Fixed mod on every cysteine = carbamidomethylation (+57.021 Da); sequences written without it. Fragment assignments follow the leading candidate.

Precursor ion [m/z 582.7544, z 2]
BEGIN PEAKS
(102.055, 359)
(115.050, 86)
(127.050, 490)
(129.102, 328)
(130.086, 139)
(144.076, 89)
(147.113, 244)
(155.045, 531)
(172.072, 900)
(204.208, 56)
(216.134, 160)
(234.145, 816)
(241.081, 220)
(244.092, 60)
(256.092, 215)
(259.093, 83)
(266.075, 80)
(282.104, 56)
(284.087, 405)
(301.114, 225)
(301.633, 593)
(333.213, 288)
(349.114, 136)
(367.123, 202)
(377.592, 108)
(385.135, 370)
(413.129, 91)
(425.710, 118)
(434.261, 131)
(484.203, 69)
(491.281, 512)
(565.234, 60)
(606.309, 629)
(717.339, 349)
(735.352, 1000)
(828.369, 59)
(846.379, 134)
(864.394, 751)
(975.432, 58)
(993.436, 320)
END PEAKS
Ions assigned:
102.06 imm(E)
129.10 y1-18
130.09 y1-17
144.08 a2
147.11 y1
155.05 b2-17
172.07 b2
216.13 y2-18
234.15 y2
241.08 internal-EE-18
244.09 internal-NE
259.09 internal-EE
284.09 b3-17
301.11 b3
333.21 y3
413.13 b4-17
434.26 y4
491.28 y5
606.31 y6
717.34 y7-18
735.35 y7
846.38 y8-18
864.39 y8
975.43 y9-18
993.44 y9
Candidate: GNEEEDGTVSK [confident, 99%]
Modified residues: none
Precursor error: +0.0 ppm
Precursor neutral mass: 1163.494 Da
Residues whose order the peaks leave open: G1-N2

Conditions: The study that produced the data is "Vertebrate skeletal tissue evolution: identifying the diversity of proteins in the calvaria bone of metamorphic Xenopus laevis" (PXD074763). The sample is from Xenopus laevis. Stage NF60 calvaria cleaned with collagenase/trypsin and dried, chondroitinase-treated, then extracted sequentially with 4 M guanidine (E1) and 0.5 M EDTA (E2). SP3 cleanup and trypsin digestion, reversed-phase nanoLC on UltiMate 3000 with Q Exactive HF-X, HCD. The sample: material: calvaria bone (frontoparietal); time: stage NF60 (metamorphic tadpole). Proteins were cut into peptides with trypsin. The spectra were recorded on Q Exactive HF-X. Fragment m/z values are singly charged equivalents where a charge could be assigned, and as recorded otherwise.